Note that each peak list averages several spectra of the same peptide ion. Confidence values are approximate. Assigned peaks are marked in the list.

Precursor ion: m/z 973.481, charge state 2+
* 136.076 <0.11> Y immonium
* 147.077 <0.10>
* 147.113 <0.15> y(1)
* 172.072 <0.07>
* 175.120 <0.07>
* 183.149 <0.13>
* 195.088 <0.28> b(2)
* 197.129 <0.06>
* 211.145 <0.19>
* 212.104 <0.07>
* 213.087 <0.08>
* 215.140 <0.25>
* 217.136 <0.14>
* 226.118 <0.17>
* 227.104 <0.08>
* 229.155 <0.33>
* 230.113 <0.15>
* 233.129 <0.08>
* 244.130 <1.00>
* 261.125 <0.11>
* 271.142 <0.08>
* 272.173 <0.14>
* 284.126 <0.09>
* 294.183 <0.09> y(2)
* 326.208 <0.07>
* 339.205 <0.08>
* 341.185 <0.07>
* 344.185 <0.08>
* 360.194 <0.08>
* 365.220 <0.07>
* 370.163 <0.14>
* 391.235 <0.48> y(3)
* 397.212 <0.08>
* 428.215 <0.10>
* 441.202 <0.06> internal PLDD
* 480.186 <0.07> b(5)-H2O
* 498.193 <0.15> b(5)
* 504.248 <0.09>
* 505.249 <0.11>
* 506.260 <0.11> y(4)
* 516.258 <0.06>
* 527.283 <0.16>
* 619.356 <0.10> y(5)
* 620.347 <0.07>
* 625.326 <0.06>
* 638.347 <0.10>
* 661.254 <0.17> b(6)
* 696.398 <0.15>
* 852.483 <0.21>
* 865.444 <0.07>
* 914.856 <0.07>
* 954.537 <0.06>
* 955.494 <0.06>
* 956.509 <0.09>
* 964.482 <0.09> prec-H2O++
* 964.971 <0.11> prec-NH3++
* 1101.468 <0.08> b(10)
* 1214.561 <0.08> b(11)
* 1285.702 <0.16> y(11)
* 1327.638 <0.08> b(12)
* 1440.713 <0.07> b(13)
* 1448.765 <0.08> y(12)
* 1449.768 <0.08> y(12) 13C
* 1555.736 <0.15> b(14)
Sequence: HGTSDYPLDDIIIDPFK
Probability: 0.99
Other candidates: n/a
Mods: none; Calculated mass: 1944.9469 Da; Intensity explained: 33%; Backbone bonds with an ion: 10 of 16; Species: Escherichia coli; Order not fixed by the main ion series: H1-G2, T3-D5, P7-D10

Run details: The sample material stems from Escherichia coli. Fragmentation mode: HCD.